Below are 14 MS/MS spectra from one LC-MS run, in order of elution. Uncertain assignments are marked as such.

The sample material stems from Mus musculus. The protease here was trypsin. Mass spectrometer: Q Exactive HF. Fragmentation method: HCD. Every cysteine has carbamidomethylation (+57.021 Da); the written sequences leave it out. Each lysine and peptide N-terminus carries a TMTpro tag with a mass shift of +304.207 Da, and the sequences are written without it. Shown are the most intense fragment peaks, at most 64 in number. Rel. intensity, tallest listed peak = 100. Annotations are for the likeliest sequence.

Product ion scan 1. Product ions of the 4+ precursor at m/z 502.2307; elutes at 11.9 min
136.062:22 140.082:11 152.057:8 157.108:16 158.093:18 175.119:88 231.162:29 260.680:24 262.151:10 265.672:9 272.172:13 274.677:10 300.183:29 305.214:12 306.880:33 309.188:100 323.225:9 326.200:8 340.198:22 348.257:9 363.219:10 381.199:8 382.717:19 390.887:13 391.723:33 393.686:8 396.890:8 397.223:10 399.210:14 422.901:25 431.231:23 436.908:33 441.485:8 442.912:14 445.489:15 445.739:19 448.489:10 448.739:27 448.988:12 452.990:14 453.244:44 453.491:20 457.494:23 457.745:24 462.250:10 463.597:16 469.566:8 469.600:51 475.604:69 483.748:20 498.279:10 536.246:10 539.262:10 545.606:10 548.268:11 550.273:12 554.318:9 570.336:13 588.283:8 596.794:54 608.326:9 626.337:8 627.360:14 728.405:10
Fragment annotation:
  309.188 b3-H3PO4++
  175.119 y1+
  596.794 y10-H3PO4++
  391.723 y6++
  231.162 b1++
  483.748 y8-H3PO4++
  382.717 y6-H2O++
  158.093 y1-NH3+
  157.108 y1-H2O+
  399.210 y3+
  305.214 tag ion
  548.268 y9-H3PO4++
  498.279 y4+
  274.677 b2++
  262.151 y2+
  608.326 y5-H2O+
  265.672 b2-H2O++
  626.337 y5+
  381.199 y3-H2O+
Possible identities:
#1 RSS(+79.97)PES(+79.97)DRQVHSR via the M+1 peak, fairly confident
#2 RS(+79.97)SPES(+79.97)DRQVHSR via the M+1 peak, doubtful
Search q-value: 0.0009
Source protein: Zinc finger CCCH domain-containing protein 13 (Zc3h13, E9Q784)
Order not fixed by the main ion series: S3-D7

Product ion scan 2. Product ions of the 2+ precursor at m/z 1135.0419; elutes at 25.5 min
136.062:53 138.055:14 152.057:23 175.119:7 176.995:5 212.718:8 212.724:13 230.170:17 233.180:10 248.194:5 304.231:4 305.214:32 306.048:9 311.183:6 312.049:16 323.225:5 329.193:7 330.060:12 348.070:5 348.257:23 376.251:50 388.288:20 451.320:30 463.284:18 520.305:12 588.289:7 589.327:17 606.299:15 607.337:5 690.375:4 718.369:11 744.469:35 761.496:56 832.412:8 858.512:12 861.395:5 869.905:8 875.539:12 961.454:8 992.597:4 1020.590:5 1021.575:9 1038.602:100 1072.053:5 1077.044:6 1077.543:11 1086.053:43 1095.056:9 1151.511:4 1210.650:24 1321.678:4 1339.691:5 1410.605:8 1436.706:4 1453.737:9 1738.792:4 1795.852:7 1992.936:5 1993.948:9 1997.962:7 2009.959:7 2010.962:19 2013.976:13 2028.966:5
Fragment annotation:
  1038.602 y6+
  761.496 y4+
  376.251 b1+
  1086.053 precursor-H3PO4++
  744.469 y4-NH3+
  305.214 tag ion
  451.320 y1+
  1210.650 y8+
  348.257 a1+
  463.284 b2+
  589.327 b4-H3PO4+
  858.512 y5-NH3+
  520.305 b3+
  875.539 y5+
  718.369 b5-H3PO4+
  1453.737 y10+
  1021.575 y6-NH3+
  961.454 b7-H3PO4+
  832.412 b6-H3PO4+
  1410.605 b11-H3PO4+
  1795.852 y14-H3PO4+
  311.183 internal PGR
  1339.691 y9+
  1321.678 y9-H2O+
  1436.706 y10-NH3+
Possible identities:
#1 ASGS(+79.97)ENEGDYNPGRK, confident
Precursor error: +1.0 ppm
Source protein: DNA topoisomerase 2-beta (Top2b, Q64511)
Order not fixed by the main ion series: S4-E5, G8-D9, P12-R14

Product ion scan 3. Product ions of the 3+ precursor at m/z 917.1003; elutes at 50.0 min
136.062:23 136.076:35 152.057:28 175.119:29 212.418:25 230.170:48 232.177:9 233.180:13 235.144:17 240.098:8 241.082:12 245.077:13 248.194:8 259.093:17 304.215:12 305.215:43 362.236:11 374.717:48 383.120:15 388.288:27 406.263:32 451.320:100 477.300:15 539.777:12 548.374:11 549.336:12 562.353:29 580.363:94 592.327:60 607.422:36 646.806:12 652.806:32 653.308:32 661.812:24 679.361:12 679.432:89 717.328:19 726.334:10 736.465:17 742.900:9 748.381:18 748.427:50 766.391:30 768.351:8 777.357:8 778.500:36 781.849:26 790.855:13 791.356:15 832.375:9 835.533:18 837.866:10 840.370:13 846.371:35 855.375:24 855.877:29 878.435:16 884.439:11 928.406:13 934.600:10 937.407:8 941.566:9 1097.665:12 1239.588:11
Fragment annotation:
  451.320 y1+
  580.363 y2+
  679.432 y3+
  748.427 b4+
  374.717 b4++
  305.215 tag ion
  778.500 y4+
  136.076 imm. Y
  855.877 b13-H3PO4++ M+1
  562.353 y2-H2O+
  661.812 b10-H3PO4++
  855.375 b13-H3PO4++
  791.356 b12-H3PO4++ M+1
  790.855 b12-H3PO4++
  539.777 b8-H3PO4++
  726.334 b11-H3PO4++
  941.566 y5+
Possible identities:
#1 RTADSSSS(+79.97)EDEEEYVVEK via the M+1 peak, tentative
#2 RTADSSS(+79.97)SEDEEEYVVEK via the M+1 peak, doubtful
#3 RTADSS(+79.97)SSEDEEEYVVEK via the M+1 peak, doubtful
#4 RTADS(+79.97)SSSEDEEEYVVEK via the M+1 peak, doubtful
Source protein: Chromobox protein homolog 5 (Cbx5, Q61686)

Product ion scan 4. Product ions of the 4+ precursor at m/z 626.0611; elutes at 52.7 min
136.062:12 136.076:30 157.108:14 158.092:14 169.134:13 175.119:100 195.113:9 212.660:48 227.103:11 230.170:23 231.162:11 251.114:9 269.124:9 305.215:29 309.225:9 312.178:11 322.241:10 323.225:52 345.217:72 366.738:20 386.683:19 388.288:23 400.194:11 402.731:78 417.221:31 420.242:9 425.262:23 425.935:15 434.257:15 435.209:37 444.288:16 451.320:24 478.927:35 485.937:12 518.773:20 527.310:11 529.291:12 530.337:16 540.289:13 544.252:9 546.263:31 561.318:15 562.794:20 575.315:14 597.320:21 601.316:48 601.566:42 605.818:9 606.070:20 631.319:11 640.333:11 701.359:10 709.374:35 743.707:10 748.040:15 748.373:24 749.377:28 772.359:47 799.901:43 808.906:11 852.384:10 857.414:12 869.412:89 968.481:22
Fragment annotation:
  175.119 y1+
  869.412 y7+
  402.731 b4++
  345.217 b3++
  601.316 precursor-H3PO4++++
  772.359 y6+
  799.901 y13-H3PO4++
  601.566 precursor-H3PO4++++ M+1
  435.209 y7++
  546.263 y4+
  417.221 y3+
  136.076 imm. Y
  305.215 tag ion
  968.481 y8+
  518.773 b6-H3PO4++
  562.794 y9++
  386.683 y6++
  157.108 y1-H2O+
  158.092 y1-NH3+
  575.315 b7-H3PO4++
  857.414 y14-H3PO4++
  400.194 y3-NH3+
  227.103 internal PE
  231.162 b1++
  852.384 y7-NH3+
  195.113 internal PP
Possible identities:
#1 RLDDYS(+79.97)LERVPPEENQR via the M+1 peak, confident
Source protein: Voltage-dependent P/Q-type calcium channel subunit alpha-1A (Cacna1a, P97445)
Order not fixed by the main ion series: L2-D3, Y5-E8, P12-E13, N15-Q16

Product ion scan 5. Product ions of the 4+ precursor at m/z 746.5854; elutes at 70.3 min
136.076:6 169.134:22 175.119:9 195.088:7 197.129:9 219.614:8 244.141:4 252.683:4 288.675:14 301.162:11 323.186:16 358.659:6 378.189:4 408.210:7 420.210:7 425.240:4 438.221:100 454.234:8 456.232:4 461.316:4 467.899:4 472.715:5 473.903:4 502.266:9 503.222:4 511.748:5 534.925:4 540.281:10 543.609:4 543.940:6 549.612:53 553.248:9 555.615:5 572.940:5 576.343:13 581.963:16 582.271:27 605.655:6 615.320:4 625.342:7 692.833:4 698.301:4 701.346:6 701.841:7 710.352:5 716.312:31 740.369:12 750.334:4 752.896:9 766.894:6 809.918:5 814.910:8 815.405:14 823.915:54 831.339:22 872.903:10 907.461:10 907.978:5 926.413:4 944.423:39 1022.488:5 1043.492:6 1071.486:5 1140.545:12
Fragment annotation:
  438.221 y4-H3PO4+
  823.915 b12-H3PO4++
  944.423 y8-H3PO4+
  716.312 y6-H3PO4+
  582.271 b12+++
  831.339 y7-H3PO4+
  169.134 internal PV-CO
  323.186 b3-H3PO4++
  288.675 b2++
  576.343 b2+
  1140.545 y10-H3PO4+
  301.162 y3-H3PO4+
  907.461 b5-H3PO4+
  872.903 b12++
  175.119 y1+
  197.129 internal PV
  553.248 y5-H3PO4+
  454.234 b5-H3PO4++
  219.614 y4-H3PO4++
  195.088 internal HG
  136.076 imm. Y
  1043.492 y9-H3PO4+
  766.894 b11-H3PO4++
  358.659 y6-H3PO4++
  710.352 b10-H3PO4++
  472.715 y8-H3PO4++
  1022.488 b6-H3PO4+
  511.748 b6-H3PO4++
  425.240 internal PVLD
  750.334 b10-H2O++
  698.301 y18+++
  461.316 b1+
  503.222 b5++
  244.141 y2-H3PO4+
Possible identities:
#1 RDS(+79.97)FDDRGPSLNPVLDYDHGS(+79.97)R via the M+1 peak, leaning

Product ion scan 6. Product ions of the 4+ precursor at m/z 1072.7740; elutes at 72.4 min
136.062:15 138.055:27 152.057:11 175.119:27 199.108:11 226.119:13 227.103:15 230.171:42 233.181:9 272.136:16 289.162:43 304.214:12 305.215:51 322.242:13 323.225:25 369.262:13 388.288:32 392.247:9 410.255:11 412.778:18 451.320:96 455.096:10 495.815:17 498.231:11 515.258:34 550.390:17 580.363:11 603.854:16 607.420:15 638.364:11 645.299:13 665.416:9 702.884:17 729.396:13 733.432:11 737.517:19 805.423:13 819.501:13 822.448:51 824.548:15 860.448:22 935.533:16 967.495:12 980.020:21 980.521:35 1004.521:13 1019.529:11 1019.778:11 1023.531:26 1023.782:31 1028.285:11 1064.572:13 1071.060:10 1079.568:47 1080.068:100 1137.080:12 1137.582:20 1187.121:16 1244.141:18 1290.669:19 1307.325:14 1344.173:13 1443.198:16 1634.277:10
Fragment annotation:
  1080.068 y19++ M+1
  822.448 y7+
  305.215 tag ion
  1079.568 y19++
  289.162 y2+
  980.521 y17++ M+1
  515.258 y4+
  175.119 y1+
  980.020 y17++
  1137.582 y20++ M+1
  737.517 b1+
  1290.669 y11+
  412.778 b2++
  495.815 b4-H3PO4++
  935.533 y8+
  272.136 y2-NH3+
  603.854 b6-H3PO4++
  824.548 b2+
  369.262 b1++
  805.423 y7-NH3+
  1064.572 y9+
  1137.080 y20++
  498.231 y4-NH3+
  1071.060 y19-NH3++
Possible identities:
#1 KSPS(+79.97)SES(+79.97)EAENVDAQPQSTVRPEEIPPIPENR via the M+2 peak, tentative
#2 KSPS(+79.97)S(+79.97)ESEAENVDAQPQSTVRPEEIPPIPENR via the M+2 peak, doubtful
#3 KSPSS(+79.97)ES(+79.97)EAENVDAQPQSTVRPEEIPPIPENR via the M+2 peak, doubtful
Source protein: Peptidyl-prolyl cis-trans isomerase G (Ppig, A2AR02)

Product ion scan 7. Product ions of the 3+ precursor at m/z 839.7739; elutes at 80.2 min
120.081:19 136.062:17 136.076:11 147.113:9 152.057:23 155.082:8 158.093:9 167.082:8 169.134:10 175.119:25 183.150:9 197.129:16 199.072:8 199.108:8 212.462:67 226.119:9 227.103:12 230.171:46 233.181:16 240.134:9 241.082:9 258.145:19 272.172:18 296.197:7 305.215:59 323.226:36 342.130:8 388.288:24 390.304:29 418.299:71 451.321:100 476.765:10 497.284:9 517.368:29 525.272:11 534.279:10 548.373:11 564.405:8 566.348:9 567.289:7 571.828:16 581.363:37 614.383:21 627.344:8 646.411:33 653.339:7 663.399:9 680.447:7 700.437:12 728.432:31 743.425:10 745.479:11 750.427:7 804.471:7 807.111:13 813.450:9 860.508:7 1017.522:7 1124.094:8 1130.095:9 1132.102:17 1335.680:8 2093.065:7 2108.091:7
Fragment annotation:
  451.321 y1+
  418.299 b1+
  305.215 tag ion
  646.411 b3+
  517.368 b2+
  390.304 a1+
  614.383 y2+
  571.828 b8-H3PO4++
  136.076 imm. Y
  745.479 b4+
  743.425 y3+
  860.508 b5+
  1017.522 y5-H2O+
Possible identities:
#1 LVEVDS(+79.97)GRQIEYEYK via the M+1 peak, fairly confident
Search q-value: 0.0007
Source protein: Lamin-B1 (Lmnb1, P14733)
Order not fixed by the main ion series: S6-Y12

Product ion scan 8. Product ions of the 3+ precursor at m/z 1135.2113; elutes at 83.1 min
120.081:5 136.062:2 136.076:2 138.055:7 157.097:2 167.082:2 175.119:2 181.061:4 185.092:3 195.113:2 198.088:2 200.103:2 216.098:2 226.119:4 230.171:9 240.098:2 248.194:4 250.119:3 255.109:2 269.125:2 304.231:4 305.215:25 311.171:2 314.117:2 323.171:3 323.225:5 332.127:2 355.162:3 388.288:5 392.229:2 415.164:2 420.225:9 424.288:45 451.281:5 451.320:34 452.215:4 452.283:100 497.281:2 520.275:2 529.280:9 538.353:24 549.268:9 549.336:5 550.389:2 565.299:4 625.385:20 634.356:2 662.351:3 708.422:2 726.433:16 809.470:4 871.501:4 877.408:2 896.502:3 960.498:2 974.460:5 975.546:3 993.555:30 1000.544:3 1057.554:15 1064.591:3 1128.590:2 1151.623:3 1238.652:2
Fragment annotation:
  452.283 b1+
  424.288 a1+
  451.320 y1+
  993.555 y7-CH4SO+
  305.215 tag ion
  538.353 y2+
  625.385 y3+
  726.433 y4+
  1057.554 y7+
  529.280 y7++
  420.225 internal PPPQ
  549.268 internal PPPQE
  549.336 b2+
  120.081 imm. F
  452.215 internal PPQE
  226.119 internal PQ
  871.501 b5+
  809.470 y5-CH4SO+
  565.299 internal PPQEL
  185.092 internal PS
  323.171 internal PPQ
  1064.591 y8-CH4SO+
  662.351 internal PPPQEL
  896.502 y6-CH4SO+
  1000.544 b6+
  355.162 internal PQE
  1151.623 y9-CH4SO+
  708.422 y4-H2O+
  314.117 internal PSM(+15.99)-H2O
  960.498 y6+
  497.281 y7-CH4SO++
  167.082 internal PS-H2O
  216.098 internal SQ
  520.275 y7-H2O++
  198.088 internal SQ-H2O
  200.103 internal QA
  1238.652 y10-CH4SO+
  157.097 internal PS-CO
  1128.590 y8+
  332.127 internal PSM(+15.99)
  195.113 internal PP
Possible identities:
#1 FPPPQELS(+79.97)QDSFGSQASSAPSM(+15.99)TSSK via the M+1 peak, doubtful
#2 FPPPQELSQDSFGSQAS(+79.97)SAPSM(+15.99)TSSK via the M+1 peak, doubtful
#3 FPPPQELSQDSFGSQASS(+79.97)APSM(+15.99)TSSK via the M+1 peak, doubtful
#4 FPPPQELSQDS(+79.97)FGSQASSAPSM(+15.99)TSSK via the M+1 peak, doubtful

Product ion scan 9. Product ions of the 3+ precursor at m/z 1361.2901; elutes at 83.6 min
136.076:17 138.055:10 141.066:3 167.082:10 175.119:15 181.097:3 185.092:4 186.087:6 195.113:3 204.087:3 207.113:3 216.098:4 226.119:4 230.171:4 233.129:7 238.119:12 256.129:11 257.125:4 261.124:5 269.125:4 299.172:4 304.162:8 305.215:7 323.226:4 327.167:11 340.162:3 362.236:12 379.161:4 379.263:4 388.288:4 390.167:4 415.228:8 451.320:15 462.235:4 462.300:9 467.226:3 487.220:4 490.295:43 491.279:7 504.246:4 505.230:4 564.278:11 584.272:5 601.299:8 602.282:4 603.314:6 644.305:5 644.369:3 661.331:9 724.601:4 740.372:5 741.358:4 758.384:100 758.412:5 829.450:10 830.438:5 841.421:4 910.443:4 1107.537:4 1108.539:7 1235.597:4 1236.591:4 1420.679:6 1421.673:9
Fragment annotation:
  758.384 y6+
  490.295 b2+
  136.076 imm. Y
  175.119 y1+
  238.119 internal PSA-H2O
  362.236 b1+
  564.278 y4+
  327.167 internal PSAA
  256.129 internal PSA
  167.082 internal PS-H2O
  462.300 a2+
  661.331 y5+
  304.162 y2+
  305.215 tag ion
  233.129 internal PY-CO
  186.087 internal GQ
  603.314 internal PSAAYL
  644.305 y5-NH3+
  584.272 internal PPPYE
  261.124 internal PY
  740.372 y6-H2O+
  185.092 internal PS
  741.358 y6-NH3+
  257.125 internal QGA
  216.098 internal SQ
  379.161 internal GSAY
  487.220 internal PPYE
  841.421 y7-H3PO4+
  299.172 internal GAVA
  226.119 internal QP
  390.167 internal PYE
  195.113 internal PP
  467.226 y3+
  644.369 b4+
Possible identities:
#1 GQPGSAYDGTGQPSAAYLSMSQGAVANANST(+79.97)PPPYER, tentative
#2 GQPGSAYDGTGQPSAAYLSMSQGAVANANS(+79.97)TPPPYER, doubtful
#3 GQPGSAY(+79.97)DGTGQPSAAYLSMSQGAVANANSTPPPYER, doubtful

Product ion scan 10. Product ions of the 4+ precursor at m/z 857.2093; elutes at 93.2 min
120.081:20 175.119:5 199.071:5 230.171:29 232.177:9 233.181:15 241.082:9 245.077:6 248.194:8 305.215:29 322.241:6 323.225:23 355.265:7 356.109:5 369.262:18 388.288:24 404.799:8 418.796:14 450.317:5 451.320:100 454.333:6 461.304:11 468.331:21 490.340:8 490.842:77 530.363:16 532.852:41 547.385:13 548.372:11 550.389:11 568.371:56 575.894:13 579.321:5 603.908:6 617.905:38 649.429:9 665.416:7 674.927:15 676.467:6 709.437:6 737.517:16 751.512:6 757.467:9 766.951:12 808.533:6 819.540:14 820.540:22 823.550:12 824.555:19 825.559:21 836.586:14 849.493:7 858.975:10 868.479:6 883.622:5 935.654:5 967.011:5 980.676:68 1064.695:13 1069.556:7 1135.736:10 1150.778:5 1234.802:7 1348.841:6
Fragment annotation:
  451.320 y1+
  305.215 tag ion
  468.331 b3++
  120.081 imm. F
  369.262 b1++
  737.517 b1+
  674.927 b7++
  418.796 b2++
  836.586 b2+
  1348.841 b7+
  935.654 b3+
Possible identities:
#1 KVVVQEGLCVLVPCNFS(+79.97)Y(+79.97)LK via the M+1 peak, doubtful

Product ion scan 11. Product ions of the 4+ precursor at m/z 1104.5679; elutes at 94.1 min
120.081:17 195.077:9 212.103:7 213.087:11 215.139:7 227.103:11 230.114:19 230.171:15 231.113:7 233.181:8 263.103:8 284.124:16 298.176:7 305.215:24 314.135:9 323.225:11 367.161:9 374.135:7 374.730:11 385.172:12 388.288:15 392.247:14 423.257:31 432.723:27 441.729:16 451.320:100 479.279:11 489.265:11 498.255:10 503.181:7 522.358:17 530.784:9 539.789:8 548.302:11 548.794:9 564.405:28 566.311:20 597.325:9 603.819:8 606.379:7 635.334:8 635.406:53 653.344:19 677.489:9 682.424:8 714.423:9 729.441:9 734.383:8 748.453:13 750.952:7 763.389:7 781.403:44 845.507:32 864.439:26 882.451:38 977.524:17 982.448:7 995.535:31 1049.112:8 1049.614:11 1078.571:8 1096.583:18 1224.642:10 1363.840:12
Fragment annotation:
  451.320 y1+
  635.406 y3+
  781.403 b5+
  882.451 b6+
  995.535 b7+
  864.439 b6-H2O+
  305.215 tag ion
  566.311 b3+
  230.114 internal QT
  653.344 b4+
  1096.583 b8+
  120.081 imm. F
  977.524 b7-H2O+
  284.124 internal PAD
  392.247 b1+
  385.172 internal PDTA
  479.279 b2+
  548.302 b3-H2O+
  213.087 internal DP
  1224.642 b9+
  498.255 internal PDTAI
  597.325 internal PDTAIV
  314.135 internal PDT
  714.423 y10-H3PO4++
  635.334 b4-H2O+
  1078.571 b8-H2O+
  263.103 internal FD
  212.103 internal QT-H2O
  215.139 internal TL
  763.389 b5-H2O+
Possible identities:
#1 SSSSQTLTQFDSNIAPADPDTAIVHPVPIRM(+15.99)T(+79.97)PSK via the M+2 peak, fairly confident
Source protein: RalBP1-associated Eps domain-containing protein 1 (Reps1, O54916)
Order not fixed by the main ion series: F10-T32, P33-S34

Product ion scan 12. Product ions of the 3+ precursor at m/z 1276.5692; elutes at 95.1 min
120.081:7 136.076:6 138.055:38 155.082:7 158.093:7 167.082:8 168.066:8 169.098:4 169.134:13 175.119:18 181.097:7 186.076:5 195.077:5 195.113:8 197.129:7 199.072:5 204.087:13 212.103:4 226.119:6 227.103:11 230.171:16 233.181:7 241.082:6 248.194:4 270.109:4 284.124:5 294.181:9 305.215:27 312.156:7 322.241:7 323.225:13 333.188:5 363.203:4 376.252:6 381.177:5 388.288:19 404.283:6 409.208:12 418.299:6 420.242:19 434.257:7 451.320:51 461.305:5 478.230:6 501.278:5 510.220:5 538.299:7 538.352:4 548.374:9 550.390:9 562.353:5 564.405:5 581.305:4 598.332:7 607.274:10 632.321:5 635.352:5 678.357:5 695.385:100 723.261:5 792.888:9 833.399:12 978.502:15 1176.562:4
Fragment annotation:
  695.385 y7+
  305.215 tag ion
  420.242 b1+
  175.119 y1+
  978.502 y10+
  833.399 b5+
  409.208 internal PPVD
  792.888 y16-H3PO4++
  294.181 internal PPV
  312.156 internal PVD
  158.093 y1-NH3+
  598.332 y6+
  136.076 imm. Y
  478.230 internal PGEPP
  501.278 y5+
  678.357 y7-NH3+
  381.177 internal PGEP
  284.124 internal EPG
  333.188 y3+
  632.321 b3+
  581.305 y6-NH3+
  363.203 internal PPPA
  1176.562 y12-H3PO4+
Possible identities:
#1 DPDSNPY(+79.97)SLLDTSEPEPPVDS(+79.97)EPGEPPPASAR via the M+1 peak, tentative
#2 DPDSNPYS(+79.97)LLDTSEPEPPVDS(+79.97)EPGEPPPASAR via the M+1 peak, doubtful

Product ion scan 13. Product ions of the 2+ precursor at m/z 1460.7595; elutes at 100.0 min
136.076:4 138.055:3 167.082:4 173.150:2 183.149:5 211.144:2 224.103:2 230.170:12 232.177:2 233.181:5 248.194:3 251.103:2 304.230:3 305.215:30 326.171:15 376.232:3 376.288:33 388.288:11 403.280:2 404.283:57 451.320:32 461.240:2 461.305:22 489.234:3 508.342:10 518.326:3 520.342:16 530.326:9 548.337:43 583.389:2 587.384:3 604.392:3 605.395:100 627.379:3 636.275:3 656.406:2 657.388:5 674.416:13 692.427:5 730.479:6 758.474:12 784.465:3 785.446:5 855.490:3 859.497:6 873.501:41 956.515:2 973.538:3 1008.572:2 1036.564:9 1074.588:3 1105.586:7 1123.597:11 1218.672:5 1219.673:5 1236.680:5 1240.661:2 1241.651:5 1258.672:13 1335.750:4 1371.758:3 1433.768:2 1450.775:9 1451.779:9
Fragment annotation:
  605.395 y3+
  404.283 b1+
  548.337 b3+
  873.501 b6+
  376.288 a1+
  451.320 y1+
  305.215 tag ion
  461.305 b2+
  520.342 a3+
  326.171 internal PLD
  1258.672 y10-H3PO4+
  674.416 y4-H3PO4+
  758.474 b5+
  1123.597 b8+
  508.342 y2+
  1451.779 b11+ M+1
  530.326 b3-H2O+
  1450.775 b11+
  1036.564 b7+
  1105.586 b8-H2O+
  730.479 a5+
  859.497 y6-H3PO4+
  1219.673 b9-H2O+ M+1
  1236.680 b9+
  1218.672 b9-H2O+
  183.149 internal PL-CO
  1335.750 b10+
  136.076 imm. Y
  973.538 y7-H3PO4+
  1371.758 y11-H3PO4+
  587.384 y3-H2O+
  489.234 internal PLDY
  855.490 b6-H2O+
  627.379 b4-H2O+
  1074.588 y8-H3PO4+
  211.144 internal PL
  1008.572 a7+
  251.103 internal YS
Possible identities:
#1 VGSPLDYSLVDLPSTNGQS(+79.97)PGK via the M+1 peak, confident
Source protein: Remodeling and spacing factor 1 (Rsf1, E9PWW9)
Order not fixed by the main ion series: P4-L5, L12-S19

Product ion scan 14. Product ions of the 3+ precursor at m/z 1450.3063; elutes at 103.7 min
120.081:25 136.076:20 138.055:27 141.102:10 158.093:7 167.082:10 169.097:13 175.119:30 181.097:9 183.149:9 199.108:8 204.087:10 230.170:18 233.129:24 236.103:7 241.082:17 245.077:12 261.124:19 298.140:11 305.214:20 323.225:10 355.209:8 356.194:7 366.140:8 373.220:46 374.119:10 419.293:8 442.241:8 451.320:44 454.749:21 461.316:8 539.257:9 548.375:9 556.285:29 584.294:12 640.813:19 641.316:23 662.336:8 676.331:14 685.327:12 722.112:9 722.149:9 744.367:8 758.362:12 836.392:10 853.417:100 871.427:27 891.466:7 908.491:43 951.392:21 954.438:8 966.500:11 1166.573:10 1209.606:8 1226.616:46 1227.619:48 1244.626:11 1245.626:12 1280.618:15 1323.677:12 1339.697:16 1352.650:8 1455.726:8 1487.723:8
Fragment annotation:
  853.417 y8-H3PO4+
  1227.619 y11-H3PO4+ M+1
  1226.616 y11-H3PO4+
  373.220 y3+
  908.491 b5+
  175.119 y1+
  556.285 y5-H3PO4+
  120.081 imm. F
  233.129 internal PY-CO
  641.316 b8++ M+1
  951.392 y8+
  454.749 b5++
  305.214 tag ion
  136.076 imm. Y
  640.813 b8++
  261.124 internal PY
  1339.697 y12-H3PO4+
  1280.618 b8+
  676.331 b9++
  169.097 internal PA
  685.327 y6-H3PO4+
  245.077 internal DE
  298.140 internal PAE
  966.500 y9-H3PO4+
  141.102 internal PA-CO
  1166.573 b7+
  374.119 internal DEE
  181.097 internal PT-H2O
  461.316 b1+
  199.108 internal PT
  355.209 y3-H2O+
  442.241 y4-H3PO4+
  891.466 b5-NH3+
  356.194 y3-NH3+
  158.093 y1-NH3+
Possible identities:
#1 RANFDEENAYFEDEEEDSSNVDLPYIPAENS(+79.97)PTR via the M+2 peak, fairly confident
Source protein: ATP-dependent RNA helicase DDX42 (Ddx42, Q810A7)
Order not fixed by the main ion series: A2-D5, Y10-I26, P27-S31, P32-T33